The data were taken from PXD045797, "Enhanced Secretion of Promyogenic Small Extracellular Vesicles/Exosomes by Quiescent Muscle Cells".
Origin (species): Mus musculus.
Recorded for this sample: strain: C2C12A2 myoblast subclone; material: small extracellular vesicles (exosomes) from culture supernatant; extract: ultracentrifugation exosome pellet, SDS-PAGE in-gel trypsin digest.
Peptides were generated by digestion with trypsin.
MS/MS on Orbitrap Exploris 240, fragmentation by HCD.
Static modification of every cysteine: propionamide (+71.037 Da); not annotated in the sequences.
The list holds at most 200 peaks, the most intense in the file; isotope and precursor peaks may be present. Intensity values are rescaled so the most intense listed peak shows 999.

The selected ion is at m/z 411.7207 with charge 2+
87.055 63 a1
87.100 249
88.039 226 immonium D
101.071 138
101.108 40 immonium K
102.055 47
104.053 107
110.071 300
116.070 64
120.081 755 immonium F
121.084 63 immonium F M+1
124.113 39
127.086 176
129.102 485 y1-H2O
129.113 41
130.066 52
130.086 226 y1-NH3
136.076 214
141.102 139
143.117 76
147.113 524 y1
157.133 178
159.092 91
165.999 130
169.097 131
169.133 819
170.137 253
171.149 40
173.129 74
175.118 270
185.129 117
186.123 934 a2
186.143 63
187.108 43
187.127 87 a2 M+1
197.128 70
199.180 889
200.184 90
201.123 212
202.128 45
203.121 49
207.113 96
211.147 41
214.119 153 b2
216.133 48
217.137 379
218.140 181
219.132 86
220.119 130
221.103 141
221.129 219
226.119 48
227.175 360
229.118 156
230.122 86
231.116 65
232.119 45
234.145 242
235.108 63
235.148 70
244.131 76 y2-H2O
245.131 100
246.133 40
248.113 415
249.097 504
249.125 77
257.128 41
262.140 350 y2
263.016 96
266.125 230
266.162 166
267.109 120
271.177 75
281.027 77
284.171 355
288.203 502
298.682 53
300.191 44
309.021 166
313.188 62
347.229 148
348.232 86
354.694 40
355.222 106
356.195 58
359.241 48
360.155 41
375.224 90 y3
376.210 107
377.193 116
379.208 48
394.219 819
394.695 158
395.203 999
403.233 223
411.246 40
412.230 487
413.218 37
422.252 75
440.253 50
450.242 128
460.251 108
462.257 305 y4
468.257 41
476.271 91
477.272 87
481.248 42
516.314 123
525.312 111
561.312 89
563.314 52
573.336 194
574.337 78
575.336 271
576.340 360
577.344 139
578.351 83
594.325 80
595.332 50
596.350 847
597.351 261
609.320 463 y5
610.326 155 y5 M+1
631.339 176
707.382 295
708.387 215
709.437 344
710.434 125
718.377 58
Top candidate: NVFSIDK, near certain
Mods: none; Molecular formula: C37H59N9O12; Bonds covered: 5 of 6; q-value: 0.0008; Protein: Cadherin-15 (Cdh15, P33146); Position in protein: 92-98; Observed mass: 821.427 Da